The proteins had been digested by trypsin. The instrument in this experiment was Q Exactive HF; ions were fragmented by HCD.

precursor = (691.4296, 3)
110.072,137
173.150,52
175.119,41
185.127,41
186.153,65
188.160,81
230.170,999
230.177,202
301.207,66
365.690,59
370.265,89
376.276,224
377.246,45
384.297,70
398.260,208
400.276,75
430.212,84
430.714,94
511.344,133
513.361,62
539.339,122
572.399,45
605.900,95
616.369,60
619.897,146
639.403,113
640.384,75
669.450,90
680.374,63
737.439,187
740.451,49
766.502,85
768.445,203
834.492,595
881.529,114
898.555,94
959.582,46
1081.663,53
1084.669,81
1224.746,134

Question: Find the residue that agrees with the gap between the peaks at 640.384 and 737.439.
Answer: The observed gap, 97.055, agrees with the residue mass of proline (P), 97.053.

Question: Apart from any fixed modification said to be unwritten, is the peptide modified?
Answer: Yes. Modification(s): a TMT 6/10/11-plex tag on the N-terminus, a TMT 6/10/11-plex tag on K7 and a TMT 6/10/11-plex tag on K12.

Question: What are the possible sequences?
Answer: (+229.16)-PAIQELK(+229.16)PPTYK(+229.16)
Confidence: 99%

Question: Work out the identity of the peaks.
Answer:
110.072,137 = ?
173.150,52 = ?
175.119,41 = ?
185.127,41 = int. AI
186.153,65 = ?
188.160,81 = ?
230.170,999 = whole tag
230.177,202 = ?
301.207,66 = ?
365.690,59 = ?
370.265,89 = a2
376.276,224 = y1
377.246,45 = ?
384.297,70 = ?
398.260,208 = b2
400.276,75 = ?
430.212,84 = ?
430.714,94 = ?
511.344,133 = b3
513.361,62 = ?
539.339,122 = y2
572.399,45 = ?
605.900,95 = ?
616.369,60 = ?
619.897,146 = b7^2
639.403,113 = b4
640.384,75 = y3
669.450,90 = ?
680.374,63 = ?
737.439,187 = y4
740.451,49 = a5
766.502,85 = ?
768.445,203 = b5
834.492,595 = y5
881.529,114 = b6
898.555,94 = ?
959.582,46 = ?
1081.663,53 = ?
1084.669,81 = ?
1224.746,134 = ?

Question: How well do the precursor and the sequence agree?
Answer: The m/z should be 691.4289 in theory, so the error is +1.0 ppm.

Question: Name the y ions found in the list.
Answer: y1, y2, y3, y4 and y5.

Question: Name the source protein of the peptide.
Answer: Small ribosomal subunit protein mS22 (MRPS22, P82650), residues 93 to 104.